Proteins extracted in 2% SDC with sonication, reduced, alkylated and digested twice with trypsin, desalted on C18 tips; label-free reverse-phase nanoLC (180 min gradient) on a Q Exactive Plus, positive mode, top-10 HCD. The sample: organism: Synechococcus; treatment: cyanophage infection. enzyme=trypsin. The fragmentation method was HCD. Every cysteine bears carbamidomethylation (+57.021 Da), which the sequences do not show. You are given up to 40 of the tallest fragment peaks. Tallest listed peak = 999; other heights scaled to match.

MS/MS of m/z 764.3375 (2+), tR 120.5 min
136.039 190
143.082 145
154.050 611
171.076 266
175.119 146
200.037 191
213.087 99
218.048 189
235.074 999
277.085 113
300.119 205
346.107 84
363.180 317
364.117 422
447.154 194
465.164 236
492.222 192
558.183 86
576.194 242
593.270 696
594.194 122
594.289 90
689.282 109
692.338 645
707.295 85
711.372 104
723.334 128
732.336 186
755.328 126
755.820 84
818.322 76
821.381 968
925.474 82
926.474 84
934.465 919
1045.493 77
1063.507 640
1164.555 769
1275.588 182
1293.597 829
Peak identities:
175.119 → y(1)
363.180 → y(3)
492.222 → y(4)
593.270 → y(5)
692.338 → y(6)
821.381 → y(7)
934.465 → y(8)
1063.507 → y(9)
1164.555 → y(10)
1293.597 → y(11)
235.074 → b(2)
364.117 → b(3)
465.164 → b(4)
707.295 → b(6)
1045.493 → y(9)-H2O
1275.588 → y(11)-H2O
171.076 → b(2)-CH4SO
300.119 → b(3)-CH4SO
346.107 → b(3)-H2O
447.154 → b(4)-H2O
576.194 → b(5)-H2O
689.282 → b(6)-H2O
818.322 → b(7)-H2O
732.336 → p-CH4SO 2+
755.328 → p-H2O 2+
755.820 → p-NH3 2+
277.085 → M(ox)E internal
Proposed peptides:
1) SM(ox)ETELEVTEGMR (near certain)
Formula: C60H102N16O26S2
Theoretical neutral mass: 1526.6593 Da
Error: +0.8 ppm
Matched intensity: 82%
Bonds covered: 10 of 12
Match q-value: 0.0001
Measured neutral mass: 1526.660 Da
Stretches of unproven order: S1-M2, G11-M12